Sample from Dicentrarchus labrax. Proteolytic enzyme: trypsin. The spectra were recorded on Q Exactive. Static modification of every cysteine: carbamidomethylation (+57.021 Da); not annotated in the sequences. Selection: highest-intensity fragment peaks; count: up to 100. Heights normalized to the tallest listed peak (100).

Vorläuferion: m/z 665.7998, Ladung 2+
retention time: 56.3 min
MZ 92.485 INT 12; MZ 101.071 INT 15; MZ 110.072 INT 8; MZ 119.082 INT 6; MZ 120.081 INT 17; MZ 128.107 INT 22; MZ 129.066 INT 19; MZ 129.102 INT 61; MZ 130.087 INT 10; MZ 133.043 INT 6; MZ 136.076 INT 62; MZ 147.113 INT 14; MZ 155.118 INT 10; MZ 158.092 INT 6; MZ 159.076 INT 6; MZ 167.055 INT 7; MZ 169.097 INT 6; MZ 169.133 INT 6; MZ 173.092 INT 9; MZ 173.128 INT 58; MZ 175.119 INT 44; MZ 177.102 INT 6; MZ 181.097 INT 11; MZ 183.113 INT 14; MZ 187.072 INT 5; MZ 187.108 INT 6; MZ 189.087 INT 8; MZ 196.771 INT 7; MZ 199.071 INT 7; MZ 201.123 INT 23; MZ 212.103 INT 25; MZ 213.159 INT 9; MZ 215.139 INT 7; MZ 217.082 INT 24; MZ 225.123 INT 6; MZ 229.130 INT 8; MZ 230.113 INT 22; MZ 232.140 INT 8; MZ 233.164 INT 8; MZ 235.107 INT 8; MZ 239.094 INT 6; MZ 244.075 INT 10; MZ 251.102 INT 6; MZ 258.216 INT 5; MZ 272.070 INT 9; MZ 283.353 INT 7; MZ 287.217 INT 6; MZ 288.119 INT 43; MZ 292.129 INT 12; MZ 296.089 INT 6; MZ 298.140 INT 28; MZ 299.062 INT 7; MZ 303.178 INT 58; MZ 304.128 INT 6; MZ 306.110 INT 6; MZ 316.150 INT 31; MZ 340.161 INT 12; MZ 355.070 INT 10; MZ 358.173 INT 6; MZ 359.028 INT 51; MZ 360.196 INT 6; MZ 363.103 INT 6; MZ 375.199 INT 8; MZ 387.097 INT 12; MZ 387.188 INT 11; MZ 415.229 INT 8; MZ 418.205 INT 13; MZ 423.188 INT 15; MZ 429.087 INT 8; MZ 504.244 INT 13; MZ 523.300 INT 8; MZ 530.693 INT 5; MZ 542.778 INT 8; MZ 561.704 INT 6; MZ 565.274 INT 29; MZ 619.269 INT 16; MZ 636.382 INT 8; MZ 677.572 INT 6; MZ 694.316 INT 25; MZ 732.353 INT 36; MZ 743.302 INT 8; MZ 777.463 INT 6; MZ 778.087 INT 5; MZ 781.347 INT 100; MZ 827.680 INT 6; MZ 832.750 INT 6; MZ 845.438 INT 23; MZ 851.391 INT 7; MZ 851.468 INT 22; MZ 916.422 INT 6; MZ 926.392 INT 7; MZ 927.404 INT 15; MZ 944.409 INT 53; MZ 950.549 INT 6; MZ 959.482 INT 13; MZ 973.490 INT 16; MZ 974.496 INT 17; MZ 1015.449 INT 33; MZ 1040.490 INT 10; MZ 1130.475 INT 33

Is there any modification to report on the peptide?
No.

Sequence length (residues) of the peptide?
12 residues long.

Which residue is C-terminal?
R, that is, arginine.

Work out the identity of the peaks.
175.119 is y1; 232.140 is y2; 303.178 is y3; 418.205 is y4; 565.274 is y5; 694.316 is y6; 781.347 is y7; 944.409 is y8; 1015.449 is y9; 1130.475 is y10; 201.123 is b2; 316.150 is b3; 387.188 is b4; 158.092 is y1-NH3; 926.392 is y8-H2O; 183.113 is b2-H2O; 298.140 is b3-H2O; 619.269 is b6-H2O; 173.128 is a2; 159.076 is DA-CO internal; 187.072 is DA internal; 189.087 is TD-CO internal; 199.071 is TD-H2O internal; 217.082 is TD internal; 235.107 is AY internal; 251.102 is YS internal; 288.119 is TDA internal; 120.081 is imm(F); 136.076 is imm(Y)

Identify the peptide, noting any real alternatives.
VTDAYSEFDAGR (secure)
Probable co-eluting peptide: GATQQILDEAER (2+, m/z 665.83): 129.066 is b2; 230.113 is b3; 358.173 is b4; 375.199 is y3; 504.244 is y4; 732.353 is y6; 845.438 is y7; 973.490 is y8